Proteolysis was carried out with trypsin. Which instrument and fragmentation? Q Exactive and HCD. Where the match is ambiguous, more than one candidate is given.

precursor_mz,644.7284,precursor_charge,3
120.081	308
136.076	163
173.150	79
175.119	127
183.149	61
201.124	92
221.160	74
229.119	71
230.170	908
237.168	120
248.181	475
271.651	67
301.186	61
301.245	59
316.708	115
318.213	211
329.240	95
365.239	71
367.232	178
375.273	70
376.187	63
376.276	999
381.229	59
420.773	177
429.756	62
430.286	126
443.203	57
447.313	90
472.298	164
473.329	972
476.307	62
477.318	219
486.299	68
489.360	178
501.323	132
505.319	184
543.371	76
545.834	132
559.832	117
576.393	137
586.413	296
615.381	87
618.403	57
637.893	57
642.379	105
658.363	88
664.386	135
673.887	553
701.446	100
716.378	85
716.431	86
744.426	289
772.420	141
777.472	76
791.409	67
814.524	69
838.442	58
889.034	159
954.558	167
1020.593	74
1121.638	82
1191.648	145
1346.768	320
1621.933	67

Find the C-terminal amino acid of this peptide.
Lysine (K)

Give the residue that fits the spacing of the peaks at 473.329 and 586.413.
The two peaks differ by 113.084; this matches leucine or isoleucine (L/I), residue mass 113.084.

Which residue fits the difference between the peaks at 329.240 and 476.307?
They sit 147.067 apart, and that matches phenylalanine (F) (residue mass 147.068).

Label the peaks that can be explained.
376.276 = y1; 473.329 = y2; 230.170 = whole tag; 673.887 = b9++; 1346.768 = b9; 120.081 = Imm-F; 586.413 = y3; 744.426 = b4-NH3; 954.558 = b6-NH3; 472.298 = y6-H2O++; 237.168 = y2++; 559.832 = b7++; 316.708 = b3++; 642.379 = y9-NH3++; 701.446 = y4; 329.240 = b1; 201.124 = int(LD-CO); 615.381 = b3-NH3; 229.119 = int(LD); 814.524 = y5; 486.299 = b6++; 376.187 = int(FLD); 476.307 = b2; 429.756 = b5++; 301.245 = a1; 381.229 = b4++

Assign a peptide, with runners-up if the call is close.
(+229.16)-VFREPLFLDLPK(+229.16) (confidence 0.99)
Apparently also in the isolation window: (+229.16)-SLAYLTAATHGLDEEAESLK(+229.16), 4+, precursor 645.10. Ions: 430.286 = b2; 489.360 = y2; 501.323 = b3; 576.393 = y3; 664.386 = b4; 777.472 = b5; 1020.593 = b8; 1121.638 = b9